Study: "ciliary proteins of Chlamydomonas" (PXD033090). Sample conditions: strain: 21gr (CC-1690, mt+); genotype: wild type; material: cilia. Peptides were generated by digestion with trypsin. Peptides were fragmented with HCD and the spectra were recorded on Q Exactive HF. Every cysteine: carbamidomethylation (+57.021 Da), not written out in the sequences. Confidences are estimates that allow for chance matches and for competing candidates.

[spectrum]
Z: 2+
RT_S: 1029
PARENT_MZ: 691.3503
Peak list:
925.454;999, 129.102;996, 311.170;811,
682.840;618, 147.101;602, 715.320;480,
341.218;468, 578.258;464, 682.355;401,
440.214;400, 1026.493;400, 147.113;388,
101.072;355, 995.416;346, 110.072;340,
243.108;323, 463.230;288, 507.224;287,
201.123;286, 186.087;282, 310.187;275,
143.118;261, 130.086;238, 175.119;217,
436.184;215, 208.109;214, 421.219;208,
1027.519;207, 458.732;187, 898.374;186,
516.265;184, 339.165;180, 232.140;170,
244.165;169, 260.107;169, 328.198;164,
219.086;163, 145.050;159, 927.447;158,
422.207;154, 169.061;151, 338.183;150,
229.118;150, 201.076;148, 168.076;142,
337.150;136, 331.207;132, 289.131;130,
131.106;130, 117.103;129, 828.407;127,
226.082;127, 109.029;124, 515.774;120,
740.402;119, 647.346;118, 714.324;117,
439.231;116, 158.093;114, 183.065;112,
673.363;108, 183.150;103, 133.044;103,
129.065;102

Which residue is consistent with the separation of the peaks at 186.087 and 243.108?
Gap 57.021: glycine (G), residue mass 57.021.

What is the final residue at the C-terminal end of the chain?
That is lysine (K).

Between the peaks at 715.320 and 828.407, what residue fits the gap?
Observed difference: 113.087. Matching residue: leucine or isoleucine (L/I). Residue mass: 113.084.

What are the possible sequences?
QGGITPLHAACEK, probability 99%

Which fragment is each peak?
101.072 (a1), 110.072 (imm(H)), 129.102 (y1-H2O), 130.086 (y1-NH3), 133.044 (imm(C(cam))), 147.113 (y1), 158.093 (a2), 168.076 (b2-H2O), 169.061 (b2-NH3), 186.087 (b2), 226.082 (b3-NH3), 243.108 (b3), 338.183 (b4-H2O), 339.165 (b4-NH3), 436.184 (y3), 439.231 (b5-H2O), 440.214 (b5-NH3), 463.230 (y8²⁺), 507.224 (y4), 578.258 (y5), 682.840 (prec-NH3²⁺), 715.320 (y6), 828.407 (y7), 925.454 (y8), 1026.493 (y9)

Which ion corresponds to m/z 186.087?
The ion b2 accounts for m/z 186.087: the first 2 residues (QG), charge 1+.